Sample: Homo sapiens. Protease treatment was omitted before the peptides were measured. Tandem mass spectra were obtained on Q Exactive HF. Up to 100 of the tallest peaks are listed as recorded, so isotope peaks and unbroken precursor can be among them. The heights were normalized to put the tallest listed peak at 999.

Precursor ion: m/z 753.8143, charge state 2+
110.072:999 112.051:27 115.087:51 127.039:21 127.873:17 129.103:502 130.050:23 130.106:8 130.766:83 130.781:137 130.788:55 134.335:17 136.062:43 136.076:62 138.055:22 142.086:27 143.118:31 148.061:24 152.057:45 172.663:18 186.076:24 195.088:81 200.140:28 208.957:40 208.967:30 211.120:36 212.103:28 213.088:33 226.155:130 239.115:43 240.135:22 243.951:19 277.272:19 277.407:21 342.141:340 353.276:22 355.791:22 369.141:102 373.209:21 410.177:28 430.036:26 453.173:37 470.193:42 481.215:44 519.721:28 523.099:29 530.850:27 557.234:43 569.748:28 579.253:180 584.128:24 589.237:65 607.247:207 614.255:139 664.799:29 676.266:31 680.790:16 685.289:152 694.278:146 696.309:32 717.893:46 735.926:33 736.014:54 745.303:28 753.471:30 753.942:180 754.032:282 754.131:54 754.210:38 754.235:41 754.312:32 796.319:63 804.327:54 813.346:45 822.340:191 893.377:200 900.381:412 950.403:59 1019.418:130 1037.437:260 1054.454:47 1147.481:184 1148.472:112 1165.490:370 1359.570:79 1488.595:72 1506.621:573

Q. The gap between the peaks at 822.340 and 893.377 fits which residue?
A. The gap comes to 71.037. The residue that fits is alanine (A), residue mass 71.037.

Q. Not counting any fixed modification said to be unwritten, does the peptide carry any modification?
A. Yes, the peptide is modified: cyclisation to pyroglutamate on the N-terminus.

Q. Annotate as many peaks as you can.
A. [(148.06, "y1"), (342.14, "y3"), (557.23, "y5"), (614.26, "y6"), (685.29, "y7"), (813.35, "y8"), (900.38, "y9"), (569.75, "y11^2"), (369.14, "b3"), (470.19, "b4"), (607.25, "b5"), (694.28, "b6"), (822.34, "b7"), (893.38, "b8"), (950.40, "b9"), (1037.44, "b10"), (1165.49, "b11"), (1359.57, "b13"), (130.05, "y1-H2O"), (453.17, "y4-NH3"), (796.32, "y8-NH3"), (589.24, "b5-H2O"), (676.27, "b6-H2O"), (804.33, "b7-H2O"), (1019.42, "b10-H2O"), (1147.48, "b11-H2O"), (213.09, "a2"), (579.25, "a5"), (745.30, "precursor-NH3^2"), (1506.62, "precursor"), (195.09, "internal HG"), (211.12, "internal TH-CO"), (239.12, "internal TH"), (410.18, "internal GSQH"), (110.07, "immonium H")]

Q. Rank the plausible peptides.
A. [-17.0265]-QEQTHSQAGSQHGE, probability 99%

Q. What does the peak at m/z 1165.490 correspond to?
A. Peak at m/z 1165.490, assigned b11: the first 11 residues (QEQTHSQAGSQ), charge 1+.

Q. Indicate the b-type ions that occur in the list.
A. b3, b4, b5, b6, b7, b8, b9, b10, b11 and b13.

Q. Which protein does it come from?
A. Filaggrin-2 (FLG2, Q5D862), residues 1366 to 1379.